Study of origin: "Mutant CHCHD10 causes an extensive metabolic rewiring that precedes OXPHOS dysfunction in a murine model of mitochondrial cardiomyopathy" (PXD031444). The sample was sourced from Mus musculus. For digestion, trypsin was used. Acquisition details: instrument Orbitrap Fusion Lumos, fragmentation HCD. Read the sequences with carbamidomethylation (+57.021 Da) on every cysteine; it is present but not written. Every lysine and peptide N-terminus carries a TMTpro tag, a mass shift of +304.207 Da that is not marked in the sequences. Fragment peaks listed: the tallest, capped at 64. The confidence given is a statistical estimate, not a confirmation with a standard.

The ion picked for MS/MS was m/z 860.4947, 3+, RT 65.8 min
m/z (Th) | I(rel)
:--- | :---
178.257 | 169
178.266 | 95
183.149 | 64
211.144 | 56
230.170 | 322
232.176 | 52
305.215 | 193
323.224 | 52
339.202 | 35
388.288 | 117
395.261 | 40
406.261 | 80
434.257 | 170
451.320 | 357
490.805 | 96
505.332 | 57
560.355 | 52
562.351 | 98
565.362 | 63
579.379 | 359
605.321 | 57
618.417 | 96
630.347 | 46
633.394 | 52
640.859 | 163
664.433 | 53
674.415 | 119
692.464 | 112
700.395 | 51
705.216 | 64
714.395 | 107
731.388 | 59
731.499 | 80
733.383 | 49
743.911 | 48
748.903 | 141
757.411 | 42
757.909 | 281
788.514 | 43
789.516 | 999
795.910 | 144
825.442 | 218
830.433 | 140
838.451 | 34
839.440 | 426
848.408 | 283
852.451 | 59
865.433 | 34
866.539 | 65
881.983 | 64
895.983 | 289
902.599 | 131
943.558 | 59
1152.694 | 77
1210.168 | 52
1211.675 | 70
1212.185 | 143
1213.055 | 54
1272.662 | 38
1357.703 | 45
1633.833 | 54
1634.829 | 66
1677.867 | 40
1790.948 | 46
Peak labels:
y1	451.32
y2	579.38
y3	692.46
y4	789.52
y4^2+	395.26
y5	902.60
y7	1152.69
y9^2+	866.54
b1	434.26
b3	605.32
b4	733.38
b5	848.41
b6^2+	640.86
b7^2+	714.40
b8^2+	757.91
b9	1677.87
b9^2+	839.44
b10	1790.95
b10^2+	895.98
y2-NH3	562.35
b8-H2O^2+	748.90
b9-H2O^2+	830.43
a1	406.26
int(LP-CO)	183.15
int(LP)	211.14
int(PIQ)	339.20
tag ion	305.22
Possible sequences:
#1 EGNQDKFSYLPIQK, near certain
PTMs: only the fixed ones
Formula: C99[13C]21H190N22[15N]6O33
Calculated mass: 2578.4577 Da
Intensity explained: 62%
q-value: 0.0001